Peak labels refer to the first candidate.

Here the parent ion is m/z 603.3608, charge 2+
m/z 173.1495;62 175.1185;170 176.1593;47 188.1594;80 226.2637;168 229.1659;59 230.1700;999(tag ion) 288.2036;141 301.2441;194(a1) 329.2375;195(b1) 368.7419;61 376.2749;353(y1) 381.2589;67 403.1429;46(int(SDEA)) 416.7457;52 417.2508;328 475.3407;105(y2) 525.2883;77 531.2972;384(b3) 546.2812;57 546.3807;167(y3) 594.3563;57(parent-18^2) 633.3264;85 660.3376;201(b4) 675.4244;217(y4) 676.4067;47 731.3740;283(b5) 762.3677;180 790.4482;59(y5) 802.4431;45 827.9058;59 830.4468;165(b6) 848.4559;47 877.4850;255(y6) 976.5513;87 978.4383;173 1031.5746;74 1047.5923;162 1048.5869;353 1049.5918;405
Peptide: (+229.16)-VSDEAVK(+229.16)
Conf.: very high, 99%
Calculated mass: 1204.7069 Da
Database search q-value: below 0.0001
Protein: Protein phosphatase 1B (PPM1B, O75688)
Position in protein: 301-307
Organism: Homo sapiens
Neutral mass: 1204.707 Da
Residues whose order the peaks leave open: none

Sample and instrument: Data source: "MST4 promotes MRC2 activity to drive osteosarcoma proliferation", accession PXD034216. The sample is from Homo sapiens. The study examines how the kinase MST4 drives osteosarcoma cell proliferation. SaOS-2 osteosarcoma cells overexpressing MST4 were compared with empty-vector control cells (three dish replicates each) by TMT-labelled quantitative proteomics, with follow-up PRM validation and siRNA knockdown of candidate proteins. Sample details: strain: SaOS-2; material: osteosarcoma cells; tmt mix: MST4 overexpression and empty vector control, three replicates each. Protein cleavage by trypsin. Instrument: Orbitrap Fusion, HCD.